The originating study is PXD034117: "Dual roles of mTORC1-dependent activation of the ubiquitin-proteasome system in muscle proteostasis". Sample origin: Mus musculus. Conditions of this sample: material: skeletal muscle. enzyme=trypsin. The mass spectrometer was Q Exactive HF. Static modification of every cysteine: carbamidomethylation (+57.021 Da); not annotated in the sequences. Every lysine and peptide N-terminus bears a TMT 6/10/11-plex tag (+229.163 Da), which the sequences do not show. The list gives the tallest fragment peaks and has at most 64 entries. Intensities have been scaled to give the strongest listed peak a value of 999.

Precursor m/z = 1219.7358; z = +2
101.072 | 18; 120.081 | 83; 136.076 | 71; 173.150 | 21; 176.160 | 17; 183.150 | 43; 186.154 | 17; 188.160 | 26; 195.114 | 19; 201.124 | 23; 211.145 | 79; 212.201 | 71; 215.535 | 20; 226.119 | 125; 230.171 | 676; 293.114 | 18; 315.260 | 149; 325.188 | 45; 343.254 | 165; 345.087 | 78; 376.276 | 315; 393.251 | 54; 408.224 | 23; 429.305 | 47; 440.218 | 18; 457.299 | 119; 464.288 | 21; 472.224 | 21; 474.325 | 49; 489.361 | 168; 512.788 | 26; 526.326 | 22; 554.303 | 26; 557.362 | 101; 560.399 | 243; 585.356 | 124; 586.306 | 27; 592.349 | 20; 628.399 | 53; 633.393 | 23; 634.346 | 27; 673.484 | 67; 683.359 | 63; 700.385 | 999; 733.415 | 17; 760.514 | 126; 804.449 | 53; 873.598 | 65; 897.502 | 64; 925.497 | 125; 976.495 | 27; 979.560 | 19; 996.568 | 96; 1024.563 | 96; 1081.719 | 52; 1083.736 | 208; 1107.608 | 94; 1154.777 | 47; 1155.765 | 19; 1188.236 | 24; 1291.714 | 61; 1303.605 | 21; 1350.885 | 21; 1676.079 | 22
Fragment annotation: 376.276 y1 +K; 489.361 y2 +L; 560.399 y3 +A; 673.484 y4 +I; 760.514 y5 +S; 873.598 y6 +I; 1083.736 y8 +PL; 1154.777 y9 +A; 343.254 b1 +I; 457.299 b2 +N; 585.356 b3 +Q; 700.385 b4 +D; 925.497 b6 +PQ; 1024.563 b7 +V; 683.359 b4-NH3; 1107.608 b8-CH4SO; 315.260 a1; 429.305 a2; 557.362 a3; 897.502 a6; 996.568 a7; 183.150 internal PL-CO; 201.124 internal IS; 211.145 internal PL; 226.119 internal PQ; 325.188 internal PQV; 440.218 internal DPQV; 472.224 internal PQVM[+15.9949]; 101.072 Q immonium; 230.171 cleaved tag
Candidates, best first: {"INQDPQVM[+15.9949]LAPLISIALK": "99%"}
Elemental formula: C105[13C]8H194N24[15N]2O30S
Error: +7.6 ppm
Intensity explained: 80%
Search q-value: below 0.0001
From protein: Phosphoglucomutase-1 (Pgm1, Q9D0F9)
Residues: 528-545
Precursor neutral mass: 2437.457 Da